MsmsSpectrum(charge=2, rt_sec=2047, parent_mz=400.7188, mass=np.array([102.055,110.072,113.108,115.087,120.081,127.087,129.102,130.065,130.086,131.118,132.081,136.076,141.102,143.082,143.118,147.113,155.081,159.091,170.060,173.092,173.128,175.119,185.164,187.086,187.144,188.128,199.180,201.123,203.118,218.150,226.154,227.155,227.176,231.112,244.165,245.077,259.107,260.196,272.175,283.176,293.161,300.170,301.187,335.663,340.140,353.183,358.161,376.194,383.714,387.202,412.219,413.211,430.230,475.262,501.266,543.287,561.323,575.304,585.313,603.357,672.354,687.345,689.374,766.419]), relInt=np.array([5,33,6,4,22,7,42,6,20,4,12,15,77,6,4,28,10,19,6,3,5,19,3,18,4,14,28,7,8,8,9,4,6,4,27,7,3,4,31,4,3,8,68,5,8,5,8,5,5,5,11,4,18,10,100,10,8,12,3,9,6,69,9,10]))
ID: LWAEGPK
Confidence: almost certain, 99%
Modifications: none
Molecular formula: C38H57N9O10
Theoretical neutral mass: 799.4228 Da
Share of listed intensity explained: 51%
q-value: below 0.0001
Precursor neutral mass: 799.423 Da
Stretches of unproven order: none
Labelled peaks: 147.113 (y1 +K), 244.165 (y2 +P), 301.187 (y3 +G), 430.230 (y4 +E), 501.266 (y5 +A), 687.345 (y6 +W), 300.170 (b2 +LW), 129.102 (y1-H2O), 130.086 (y1-NH3), 226.154 (y2-H2O), 283.176 (y3-H2O), 412.219 (y4-H2O), 335.663 (y6-NH3²⁺), 272.175 (a2), 127.087 (int. GP-CO), 155.081 (int. GP), 102.055 (immonium E), 159.091 (immonium W)

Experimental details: Sample source (organism): Drosophila melanogaster. Protease: trypsin. The fragmentation method was HCD, and the measurements were made on Q Exactive.